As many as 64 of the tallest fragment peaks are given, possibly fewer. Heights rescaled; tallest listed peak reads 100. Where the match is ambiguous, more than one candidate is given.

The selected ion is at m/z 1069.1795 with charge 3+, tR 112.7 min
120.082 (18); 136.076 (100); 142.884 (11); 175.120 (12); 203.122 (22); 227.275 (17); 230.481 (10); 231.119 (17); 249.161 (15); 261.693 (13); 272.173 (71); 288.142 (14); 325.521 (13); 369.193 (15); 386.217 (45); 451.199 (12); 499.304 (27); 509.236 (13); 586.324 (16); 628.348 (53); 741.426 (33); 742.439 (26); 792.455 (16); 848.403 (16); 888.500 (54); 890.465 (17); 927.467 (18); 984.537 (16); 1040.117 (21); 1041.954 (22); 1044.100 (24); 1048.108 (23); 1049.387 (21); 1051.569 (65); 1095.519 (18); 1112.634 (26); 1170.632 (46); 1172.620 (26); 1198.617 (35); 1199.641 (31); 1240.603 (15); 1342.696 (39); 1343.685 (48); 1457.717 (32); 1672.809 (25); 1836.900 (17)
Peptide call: MVGYVSAGTVEYLYSQDGSFYFLELNPR
Posterior probability: 0.99
Monoisotopic mass: 3204.5114 Da | Precursor mass error: +1.6 ppm | Share of listed intensity explained: 58% | Observed mass: 3204.517 Da | Stretches of unproven order: M1-V2, V5-Y14, S15-Q16, G18-S19
Matched peaks: 175.120 (y(1)), 272.173 (y(2)), 386.217 (y(3)), 499.304 (y(4)), 628.348 (y(5)), 741.426 (y(6)), 888.500 (y(7)), 1051.569 (y(8)), 1198.617 (y(9)), 1342.696 (y(11)), 1457.717 (y(12)), 1672.809 (y(14)), 231.119 (b(2)), 288.142 (b(3)), 451.199 (b(4)), 369.193 (y(3)-NH3), 1240.603 (y(21)-H2O++), 848.403 (b(9)-H2O), 203.122 (a(2)), 120.082 (immonium F), 136.076 (immonium Y)

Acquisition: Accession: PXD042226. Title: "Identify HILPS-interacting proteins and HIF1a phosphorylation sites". The sample material stems from Homo sapiens. Sample details: material: RNA pull-down eluate; treatment: bait: biotinylated antisense HILPS RNA (control). Digestion enzyme: trypsin. Setup: Q Exactive, HCD.